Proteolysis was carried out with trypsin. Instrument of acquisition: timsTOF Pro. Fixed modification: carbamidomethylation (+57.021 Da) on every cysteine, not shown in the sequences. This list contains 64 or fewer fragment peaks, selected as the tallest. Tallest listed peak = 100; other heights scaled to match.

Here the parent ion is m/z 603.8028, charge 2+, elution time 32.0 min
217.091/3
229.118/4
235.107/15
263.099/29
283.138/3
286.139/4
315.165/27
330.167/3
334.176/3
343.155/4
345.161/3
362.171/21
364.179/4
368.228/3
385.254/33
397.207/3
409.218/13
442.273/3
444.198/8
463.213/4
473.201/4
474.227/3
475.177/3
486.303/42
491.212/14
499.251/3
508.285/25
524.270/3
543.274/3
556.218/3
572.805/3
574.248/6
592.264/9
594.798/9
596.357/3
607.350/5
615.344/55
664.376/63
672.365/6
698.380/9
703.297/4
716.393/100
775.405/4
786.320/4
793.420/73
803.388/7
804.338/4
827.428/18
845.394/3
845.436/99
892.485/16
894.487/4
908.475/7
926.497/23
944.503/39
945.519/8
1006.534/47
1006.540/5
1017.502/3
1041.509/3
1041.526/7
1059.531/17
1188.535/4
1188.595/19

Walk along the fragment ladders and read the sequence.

Precursor neutral mass is 1205.591 Da (m/z 603.8028, charge state 2+).

We read the y series from the C-terminus, starting from water plus a proton (19.018):
y ion 385.254: +366.236 = a stretch that the mass alone does not identify
y ion 486.303: +101.049 = T
y ion 615.344: +129.041 = E
y ion 716.393: +101.049 = T
y ion 845.436: +129.043 = E
y ion 944.503: +99.067 = V
y ion 1059.531: +115.028 = D
How far from the last y ion to MH+? 147.07 = F

Starting from a proton (1.007), the b series reads from the N-terminus:
b2 263.099: +262.092 = a gap that could be D + F, or M + M
b3 362.171: +99.072 = V
b4 491.212: +129.041 = E
b5 592.264: +101.052 = T

Partial sequence: FDVETET[366.236 Da].

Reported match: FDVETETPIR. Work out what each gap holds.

The gap of 366.236 is PIR, calculated 366.238.
Whole peptide: calculated 1205.593 Da, measured 1205.591.

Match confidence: 99%
Peak annotations: 716.393 [y(6)]; 845.436 [y(7)]; 615.344 [y(5)]; 486.303 [y(4)]; 944.503 [y(8)]; 385.254 [y(3)]; 263.099 [b(2)]; 926.497 [y(8)-H2O]; 362.171 [b(3)]; 827.428 [y(7)-H2O]; 1059.531 [y(9)]; 235.107 [a(2)]; 491.212 [b(4)]; 594.798 [prec-H2O^2]; 698.380 [y(6)-H2O]; 592.264 [b(5)]; 1041.526 [y(9)-H2O]; 574.248 [b(5)-H2O]; 804.338 [b(7)-H2O]; 229.118 [internal-VE]; 703.297 [b(6)-H2O]; 473.201 [b(4)-H2O]; 330.167 [internal-VET]; 368.228 [y(3)-NH3]; 334.176 [a(3)]
Probable co-eluting peptide: TVNVEGVVAYR, 2+, precursor 603.83. Ions: 315.165 [b(3)]; 409.218 [y(3)]; 508.285 [y(4)]; 543.274 [b(5)]; 664.376 [y(6)]; 793.420 [y(7)]; 892.485 [y(8)]; 1006.534 [y(9)]